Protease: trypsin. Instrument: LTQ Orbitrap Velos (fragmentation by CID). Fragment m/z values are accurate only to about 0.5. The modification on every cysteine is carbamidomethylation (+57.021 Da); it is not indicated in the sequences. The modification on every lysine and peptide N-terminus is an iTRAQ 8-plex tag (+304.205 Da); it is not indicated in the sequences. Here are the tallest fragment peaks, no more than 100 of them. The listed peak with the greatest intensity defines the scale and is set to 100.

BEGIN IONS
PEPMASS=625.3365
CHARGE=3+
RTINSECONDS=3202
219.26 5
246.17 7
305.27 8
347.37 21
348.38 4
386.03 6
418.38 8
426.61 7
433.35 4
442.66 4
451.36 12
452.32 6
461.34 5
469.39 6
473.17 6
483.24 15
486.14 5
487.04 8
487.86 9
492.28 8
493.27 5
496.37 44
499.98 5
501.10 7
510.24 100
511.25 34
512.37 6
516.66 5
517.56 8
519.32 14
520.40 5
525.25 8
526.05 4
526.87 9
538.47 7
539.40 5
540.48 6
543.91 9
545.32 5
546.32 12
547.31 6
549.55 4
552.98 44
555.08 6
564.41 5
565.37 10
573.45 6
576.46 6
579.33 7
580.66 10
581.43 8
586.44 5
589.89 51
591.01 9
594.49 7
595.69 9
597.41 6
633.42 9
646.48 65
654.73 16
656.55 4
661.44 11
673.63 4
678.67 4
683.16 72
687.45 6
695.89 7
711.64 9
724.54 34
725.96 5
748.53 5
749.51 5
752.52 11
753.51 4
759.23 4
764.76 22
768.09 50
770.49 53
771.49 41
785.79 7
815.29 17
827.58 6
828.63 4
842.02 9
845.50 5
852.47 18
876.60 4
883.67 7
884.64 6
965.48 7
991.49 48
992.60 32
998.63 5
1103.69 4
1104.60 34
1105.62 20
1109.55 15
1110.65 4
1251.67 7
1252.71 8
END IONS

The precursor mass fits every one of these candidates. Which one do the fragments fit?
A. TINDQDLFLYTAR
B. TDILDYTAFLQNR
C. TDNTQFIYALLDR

A
A count of matched b and y ions gives 17 for A, 2 for B and 1 for C.

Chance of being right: 0.99
Labelled peaks: 246.17 y2+, 347.37 y3+, 492.28 y4-H2O+, 496.37 b6++, 510.24 y4+, 511.25 y4+ isotope, 519.32 b2+, 520.40 b2+ isotope, 543.91 b7-H2O++, 552.98 b7++, 633.42 b3+, 683.16 b9++, 748.53 b4+, 764.76 b10++, 770.49 y6+, 815.29 b11++, 876.60 b5+, 991.49 b6+, 992.60 b6+ isotope, 998.63 y8+, 1104.60 b7+, 1105.62 b7+ isotope, 1109.55 y9-NH3+, 1110.65 y9-NH3+ isotope, 1251.67 b8+